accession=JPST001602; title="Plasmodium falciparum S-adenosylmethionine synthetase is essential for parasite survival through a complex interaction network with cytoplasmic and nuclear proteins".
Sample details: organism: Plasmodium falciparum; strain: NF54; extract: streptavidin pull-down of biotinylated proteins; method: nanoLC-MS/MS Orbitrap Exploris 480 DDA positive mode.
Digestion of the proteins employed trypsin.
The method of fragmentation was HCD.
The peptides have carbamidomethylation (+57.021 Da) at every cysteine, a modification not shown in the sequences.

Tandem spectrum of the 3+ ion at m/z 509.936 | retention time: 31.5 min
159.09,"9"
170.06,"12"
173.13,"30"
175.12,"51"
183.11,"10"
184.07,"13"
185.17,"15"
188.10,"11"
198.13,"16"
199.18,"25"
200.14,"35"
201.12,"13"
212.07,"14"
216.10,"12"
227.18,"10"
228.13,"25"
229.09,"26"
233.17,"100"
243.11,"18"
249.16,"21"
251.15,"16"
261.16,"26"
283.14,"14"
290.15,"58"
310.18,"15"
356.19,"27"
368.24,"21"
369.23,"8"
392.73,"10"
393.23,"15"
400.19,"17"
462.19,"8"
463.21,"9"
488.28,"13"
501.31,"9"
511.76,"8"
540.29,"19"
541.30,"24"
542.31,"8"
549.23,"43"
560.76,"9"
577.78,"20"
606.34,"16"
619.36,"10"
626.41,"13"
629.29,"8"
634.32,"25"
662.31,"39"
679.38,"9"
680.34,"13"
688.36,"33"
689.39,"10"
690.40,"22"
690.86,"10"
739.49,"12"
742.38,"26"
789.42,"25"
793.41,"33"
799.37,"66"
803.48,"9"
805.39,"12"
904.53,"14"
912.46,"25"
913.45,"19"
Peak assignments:
175.12 y1 +R
290.15 y2 +D
462.19 y4 +GD
549.23 y5 +S
662.31 y6 +I
799.37 y7 +H
400.19 y7²⁺
912.46 y8 +L
577.78 y10²⁺ +NQ
634.32 y11²⁺ +L
690.86 y12²⁺ +L
261.16 b2 +FL
488.28 b4 +LN
511.76 y9-H2O²⁺
233.17 a2
356.19 internal LNQ
Likeliest peptide: FLLNQLHISGDDR (firm)
PTMs: none; Molecular formula: C67H106N20O21; Explained intensity: 41%; Backbone bonds with an ion: 11 of 12; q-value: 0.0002; Residues the ladder does not order: G10-D11